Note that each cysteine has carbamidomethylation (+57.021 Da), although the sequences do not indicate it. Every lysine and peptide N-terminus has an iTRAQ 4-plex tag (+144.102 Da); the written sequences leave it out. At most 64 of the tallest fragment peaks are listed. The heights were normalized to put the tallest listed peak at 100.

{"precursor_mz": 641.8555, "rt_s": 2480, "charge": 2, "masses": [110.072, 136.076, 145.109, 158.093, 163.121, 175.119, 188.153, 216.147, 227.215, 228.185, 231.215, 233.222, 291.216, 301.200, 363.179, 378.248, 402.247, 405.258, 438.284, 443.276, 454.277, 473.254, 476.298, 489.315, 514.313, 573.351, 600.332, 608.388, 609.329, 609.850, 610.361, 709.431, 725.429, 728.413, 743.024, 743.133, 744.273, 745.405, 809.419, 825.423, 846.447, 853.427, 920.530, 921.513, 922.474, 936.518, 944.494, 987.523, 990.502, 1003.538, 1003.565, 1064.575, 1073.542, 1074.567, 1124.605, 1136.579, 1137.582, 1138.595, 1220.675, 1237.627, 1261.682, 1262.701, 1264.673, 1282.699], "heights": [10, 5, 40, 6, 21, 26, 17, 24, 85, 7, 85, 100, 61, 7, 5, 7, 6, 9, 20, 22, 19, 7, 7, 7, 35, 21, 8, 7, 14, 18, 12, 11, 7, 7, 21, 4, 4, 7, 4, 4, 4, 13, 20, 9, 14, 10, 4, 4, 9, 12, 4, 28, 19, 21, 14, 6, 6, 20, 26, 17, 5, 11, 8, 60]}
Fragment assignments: y1 +K 291.22; y2 +F 438.28; y4 +GI 608.39; y5 +T 709.43; y7 +PN 920.53; b1 +A 216.15; b2 +M(ox) 363.18; y8-CH4SO 1003.57; a1 188.15; precursor 1282.70; tag ion 145.11
Hits: {"AM(ox)PNTGIFK": 0.90}
Monoisotopic mass: 1281.6995 Da; Share of listed intensity explained: 24%; Order not shown by the fragments: P3-N4, G6-I7

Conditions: Sample species: Neisseria gonorrhoeae. Sample details: material: cells; medium: GC agar; time: 20 h growth; extract: whole-cell lysate, tryptic peptides; itraq channels: reference strain ATCC 49226 (114) and three cephalosporin-resistant clinical isolates (115, 116, 117). The proteins underwent trypsin digestion. The experiment used Q Exactive as its mass spectrometer.